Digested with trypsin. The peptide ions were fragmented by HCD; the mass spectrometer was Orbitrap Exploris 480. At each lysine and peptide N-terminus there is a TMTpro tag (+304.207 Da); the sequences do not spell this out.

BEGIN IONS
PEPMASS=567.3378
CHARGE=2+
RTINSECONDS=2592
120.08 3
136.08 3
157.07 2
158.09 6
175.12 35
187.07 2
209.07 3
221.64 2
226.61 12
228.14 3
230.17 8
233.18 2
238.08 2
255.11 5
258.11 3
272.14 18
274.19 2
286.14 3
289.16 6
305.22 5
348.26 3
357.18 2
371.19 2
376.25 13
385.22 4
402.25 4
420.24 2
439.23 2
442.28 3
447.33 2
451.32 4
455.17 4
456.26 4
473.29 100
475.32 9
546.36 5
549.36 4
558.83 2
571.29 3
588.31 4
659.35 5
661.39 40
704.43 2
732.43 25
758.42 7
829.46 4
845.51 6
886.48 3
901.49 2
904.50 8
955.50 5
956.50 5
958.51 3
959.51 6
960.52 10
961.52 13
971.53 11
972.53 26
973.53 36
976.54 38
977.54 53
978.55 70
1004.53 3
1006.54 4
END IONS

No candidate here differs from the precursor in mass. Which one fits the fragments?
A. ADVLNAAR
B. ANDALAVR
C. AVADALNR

C, that is, AVADALNR. Tally of matched b and y ions: 3 for A, 4 for B and 13 for C.

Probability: 99%
Marked peaks: 473.29 (y4); 661.39 (b4); 175.12 (y1); 732.43 (b5); 272.14 (y2-NH3); 376.25 (b1); 475.32 (b2); 758.42 (y7); 845.51 (b6); 158.09 (y1-NH3); 289.16 (y2); 546.36 (b3); 305.22 (cleaved tag); 659.35 (y6); 456.26 (y4-NH3); 588.31 (y5); 402.25 (y3); 385.22 (y3-NH3); 286.14 (internal VAD); 348.26 (a1); 258.11 (internal ADA); 571.29 (y5-NH3); 228.14 (internal LN); 371.19 (internal ADAL); 187.07 (internal AD); 357.18 (internal VADA); 558.83 (prec-NH3++); 704.43 (a5); 447.33 (a2)